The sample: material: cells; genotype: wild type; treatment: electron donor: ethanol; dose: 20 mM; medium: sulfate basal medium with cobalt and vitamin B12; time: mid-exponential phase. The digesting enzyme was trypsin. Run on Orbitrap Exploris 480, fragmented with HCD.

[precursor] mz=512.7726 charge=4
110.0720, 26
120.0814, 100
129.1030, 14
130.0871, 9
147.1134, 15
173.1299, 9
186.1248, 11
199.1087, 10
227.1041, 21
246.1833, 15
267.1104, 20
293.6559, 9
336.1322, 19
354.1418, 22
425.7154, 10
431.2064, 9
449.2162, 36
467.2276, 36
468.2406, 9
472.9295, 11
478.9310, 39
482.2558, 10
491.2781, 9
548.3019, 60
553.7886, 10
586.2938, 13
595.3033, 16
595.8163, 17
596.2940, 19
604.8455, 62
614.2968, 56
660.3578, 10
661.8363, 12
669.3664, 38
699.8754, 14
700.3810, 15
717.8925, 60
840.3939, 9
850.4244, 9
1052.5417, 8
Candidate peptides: {"EHSIFPEINVDRVEHVK": 0.99}
Mods: none; Elemental formula: C91H142N26O28; Mass error: +6.1 ppm; Protein: Large ribosomal subunit protein uL5 (rplE, A0A4P6HML8); Measured neutral mass: 2047.061 Da; Order not shown by the fragments: E1-H2, V10-H15
Assigned peaks: {"imm(H)": 110.0720, "imm(F)": 120.0814, "y1-H2O": 129.1030, "y1-NH3": 130.0871, "y1": 147.1134, "PE-CO internal": 199.1087, "PE internal": 227.1041, "y2": 246.1833, "b2": 267.1104, "b3-H2O": 336.1322, "b3": 354.1418, "b4-H2O": 449.2162, "b4": 467.2276, "b8-H2O++": 468.2406, "y12+++": 478.9310, "y8++": 491.2781, "y9++": 548.3019, "y10++": 604.8455, "b5": 614.2968, "y11-H2O++": 660.3578, "y11++": 669.3664, "y12++": 717.8925, "b7": 840.3939}